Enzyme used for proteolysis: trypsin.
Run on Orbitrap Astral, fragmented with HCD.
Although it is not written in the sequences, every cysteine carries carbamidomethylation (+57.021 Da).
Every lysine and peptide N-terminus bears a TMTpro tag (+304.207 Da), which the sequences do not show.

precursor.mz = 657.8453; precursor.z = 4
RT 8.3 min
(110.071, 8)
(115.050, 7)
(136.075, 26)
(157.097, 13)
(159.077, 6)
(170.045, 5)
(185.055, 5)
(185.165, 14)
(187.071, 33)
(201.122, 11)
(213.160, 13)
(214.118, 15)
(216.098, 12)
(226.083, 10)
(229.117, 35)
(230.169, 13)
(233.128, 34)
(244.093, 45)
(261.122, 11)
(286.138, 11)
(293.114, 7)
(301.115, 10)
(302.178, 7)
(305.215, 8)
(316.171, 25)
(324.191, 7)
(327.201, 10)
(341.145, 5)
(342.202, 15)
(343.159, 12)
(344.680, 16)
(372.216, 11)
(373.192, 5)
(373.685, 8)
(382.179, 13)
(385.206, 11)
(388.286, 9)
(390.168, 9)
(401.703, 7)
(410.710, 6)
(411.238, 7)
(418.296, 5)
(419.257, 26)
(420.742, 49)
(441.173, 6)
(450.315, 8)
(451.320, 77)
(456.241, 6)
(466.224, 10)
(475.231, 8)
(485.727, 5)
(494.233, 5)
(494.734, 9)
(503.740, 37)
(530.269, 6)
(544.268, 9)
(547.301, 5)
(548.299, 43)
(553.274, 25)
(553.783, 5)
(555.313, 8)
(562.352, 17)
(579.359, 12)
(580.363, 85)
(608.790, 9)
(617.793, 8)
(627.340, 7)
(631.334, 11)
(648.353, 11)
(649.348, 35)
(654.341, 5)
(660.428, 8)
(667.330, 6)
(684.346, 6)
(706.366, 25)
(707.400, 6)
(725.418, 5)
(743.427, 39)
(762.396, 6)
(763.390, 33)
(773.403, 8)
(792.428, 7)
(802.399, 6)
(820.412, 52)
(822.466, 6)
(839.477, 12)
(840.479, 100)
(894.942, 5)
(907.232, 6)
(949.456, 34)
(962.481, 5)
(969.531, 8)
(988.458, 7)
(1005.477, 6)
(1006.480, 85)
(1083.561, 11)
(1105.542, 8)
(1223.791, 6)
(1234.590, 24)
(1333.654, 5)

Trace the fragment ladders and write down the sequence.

Precursor at m/z 657.8453 and 4+, hence neutral mass 2627.352 Da.

y ions, from the C-terminus, starting at water plus a proton (19.018):
y1 451.320: +432.302 = K(+304.21)
y2 580.363: +129.043 = E
y3 743.427: +163.064 = Y
y4 840.479: +97.052 = P
y5 969.531: +129.052 = E
y6 1083.561: +114.030 = N
From the last y ion up to MH+: 1544.80 = unidentified residues

b fragments, read from the N-terminus, starting with one proton (1.007):
b1 419.257: +418.250 = N with the terminal +304.21
b2 548.299: +129.042 = E
b3 649.348: +101.049 = T
b4 706.366: +57.018 = G
b5 763.390: +57.024 = G
b6 820.412: +57.022 = G
b7 949.456: +129.044 = E
b8 1006.480: +57.024 = G
b9 1105.542: +99.062 = V
b10 1234.590: +129.048 = E
b11 1333.654: +99.064 = V

From b 1333.654, y 1083.561 and the neutral mass: 212.15 = a gap consistent with L/I + V

Sequence with mass gaps: NETGGGEGVEV{212.15}NEPYEK.

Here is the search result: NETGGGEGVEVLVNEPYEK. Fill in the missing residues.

LV weighs 212.152, for the gap of 212.15.
Peptide mass: 2627.358 Da (calculated).

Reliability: 99%
Assignments: 840.479: y4, 1006.480: b8, 580.363: y2, 451.320: y1, 820.412: b6, 420.742: y4^2, 244.093: internal NE, 548.299: b2, 743.427: y3, 649.348: b3, 229.117: internal VE, 949.456: b7, 233.128: internal PY-CO, 187.071: internal GE, 763.390: b5, 419.257: b1, 136.075: Imm-Y, 706.366: b4, 1234.590: b10, 562.352: y2-H2O, 214.118: internal VN, 342.202: internal EVL, 185.165: internal VL-CO, 157.097: internal GV, 213.160: internal VL, 216.098: internal TGG, 343.159: internal VNE, 372.216: y3^2, 385.206: internal GVEV, 261.122: internal PY, 286.138: internal EGV, 631.334: b3-H2O, 1083.561: y6, 201.122: internal VE-CO, 301.115: internal GGGE, 226.083: internal NE-H2O, 327.201: internal LVN, 390.168: internal EPY, 305.215: whole tag, 1105.542: b9, 969.531: y5, 115.050: internal GG, 324.191: internal EVL-H2O, 293.114: internal YE, 988.458: b8-H2O, 159.077: internal TG, 802.399: b6-H2O, 822.466: y4-H2O, 1333.654: b11, 725.418: y3-H2O, 341.145: internal NEP